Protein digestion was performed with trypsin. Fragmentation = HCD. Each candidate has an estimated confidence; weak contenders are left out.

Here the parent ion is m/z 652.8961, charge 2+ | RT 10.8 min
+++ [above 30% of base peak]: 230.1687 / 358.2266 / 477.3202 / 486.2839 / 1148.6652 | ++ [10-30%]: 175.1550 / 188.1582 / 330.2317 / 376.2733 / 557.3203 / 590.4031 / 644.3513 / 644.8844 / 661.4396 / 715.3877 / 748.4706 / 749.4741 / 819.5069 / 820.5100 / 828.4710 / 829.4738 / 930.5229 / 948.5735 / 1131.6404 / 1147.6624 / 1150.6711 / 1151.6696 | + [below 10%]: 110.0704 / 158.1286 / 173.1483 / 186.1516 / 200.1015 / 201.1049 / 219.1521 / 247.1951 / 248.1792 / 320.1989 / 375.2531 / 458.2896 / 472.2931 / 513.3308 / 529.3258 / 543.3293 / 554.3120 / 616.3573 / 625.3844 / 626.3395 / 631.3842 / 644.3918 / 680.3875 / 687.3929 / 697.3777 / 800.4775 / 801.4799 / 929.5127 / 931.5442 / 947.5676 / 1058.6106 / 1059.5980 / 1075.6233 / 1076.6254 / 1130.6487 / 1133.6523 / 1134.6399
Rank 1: [+229.1629]-QQASAITK[+229.1629], confident, 99%
Modifications: a TMT 6/10/11-plex tag on the N-terminus and a TMT 6/10/11-plex tag on K8 | Mass error: -6.8 ppm | Intensity explained: 53%
Matched peaks:
| m/z | ion |
|---|---|
| 230.17 | whole tag |
| 358.23 | b1 |
| 477.32 | y2 |
| 486.28 | b2 |
| 376.27 | y1 |
| 715.39 | b5 |
| 330.23 | a1 |
| 644.35 | b4 |
| 557.32 | b3 |
| 748.47 | y5 |
| 828.47 | b6 |
| 590.40 | y3 |
| 819.51 | y6 |
| 661.44 | y4 |
| 458.29 | a2 |
| 947.57 | y7 |
| 529.33 | a3 |
| 687.39 | a5 |
| 697.38 | b5-H2O |
| 616.36 | a4 |
| 929.51 | b7 |
| 801.48 | a6 isotope |
| 800.48 | a6 |
| 626.34 | b4-H2O |